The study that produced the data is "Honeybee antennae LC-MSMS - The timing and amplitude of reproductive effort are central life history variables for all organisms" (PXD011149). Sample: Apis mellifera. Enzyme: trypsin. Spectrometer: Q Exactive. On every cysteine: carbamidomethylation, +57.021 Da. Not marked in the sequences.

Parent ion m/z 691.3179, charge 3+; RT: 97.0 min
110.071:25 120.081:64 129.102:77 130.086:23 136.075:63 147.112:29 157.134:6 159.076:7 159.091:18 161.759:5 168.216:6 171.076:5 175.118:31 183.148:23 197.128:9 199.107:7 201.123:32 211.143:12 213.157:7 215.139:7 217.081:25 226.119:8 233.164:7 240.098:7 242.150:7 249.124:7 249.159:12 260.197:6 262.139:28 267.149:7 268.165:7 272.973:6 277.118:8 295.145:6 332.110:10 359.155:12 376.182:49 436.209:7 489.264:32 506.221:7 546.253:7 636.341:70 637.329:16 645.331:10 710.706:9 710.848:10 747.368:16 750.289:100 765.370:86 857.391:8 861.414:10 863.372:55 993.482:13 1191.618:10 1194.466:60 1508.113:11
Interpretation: KFDDEDITDDIEFLNDK (99%)
Modifications: none; Chemical formula: C90H134N20O36; Bonds covered: 11 of 16; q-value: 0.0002; From protein: V-type proton ATPase subunit H isoform X1 (409055, A0A7M7GF80); Position in protein: 347-363; Observed mass: 2070.932 Da; Order not shown by the fragments: K1-D4, E5-D6, T8-D9
Explained peaks:
ion	m/z
b(6)	750.289
y(6)	765.370
y(1)-H2O	129.102
y(5)	636.341
immonium F	120.081
b(10)	1194.466
b(7)	863.372
y(3)	376.182
y(4)	489.264
y(1)	147.112
y(2)	262.139
int. TD	217.081
y(1)-NH3	130.086
y(6)-H2O	747.368
y(8)	993.482
y(3)-NH3	359.155
y(7)-NH3	861.414
int. IT-H2O	197.128
int. EF	277.118
b(4)	506.221
int. EF-CO	249.124
y(9)-NH3^2+	546.253
int. IT	215.139